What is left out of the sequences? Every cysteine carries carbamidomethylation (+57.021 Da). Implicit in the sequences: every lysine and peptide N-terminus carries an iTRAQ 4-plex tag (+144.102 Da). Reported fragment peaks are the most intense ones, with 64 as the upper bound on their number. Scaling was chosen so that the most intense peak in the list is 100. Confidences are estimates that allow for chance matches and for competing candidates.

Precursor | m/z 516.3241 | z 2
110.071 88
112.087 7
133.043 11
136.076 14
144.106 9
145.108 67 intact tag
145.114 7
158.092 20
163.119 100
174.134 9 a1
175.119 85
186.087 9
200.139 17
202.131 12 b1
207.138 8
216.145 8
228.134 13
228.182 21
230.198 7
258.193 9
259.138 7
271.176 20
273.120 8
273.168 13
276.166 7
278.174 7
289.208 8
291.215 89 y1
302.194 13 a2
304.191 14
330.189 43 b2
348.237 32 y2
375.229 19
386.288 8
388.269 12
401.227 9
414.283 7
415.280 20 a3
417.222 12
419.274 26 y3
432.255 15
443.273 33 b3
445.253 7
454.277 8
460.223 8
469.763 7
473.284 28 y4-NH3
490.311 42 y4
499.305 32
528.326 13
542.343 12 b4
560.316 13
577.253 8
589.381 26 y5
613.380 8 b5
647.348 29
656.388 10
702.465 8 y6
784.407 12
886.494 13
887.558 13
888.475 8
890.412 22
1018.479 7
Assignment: GQLVAAGK
Posterior probability: 99%
Chemical formula: C40[13C]6H82N12[15N]2O12; Calculated mass: 1030.6379 Da; Precursor error: -4.1 ppm; Intensity explained: 37%; Bonds covered: 7 of 7; Protein: CD109 antigen (Cd109, Q8R422); Order not shown by the fragments: none

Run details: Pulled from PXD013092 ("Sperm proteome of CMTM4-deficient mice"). Sample from Mus musculus. The sample: material: sperm; itraq mix: Cmtm4 knockout and wild type. The proteins underwent trypsin digestion. MS/MS acquired on Q Exactive.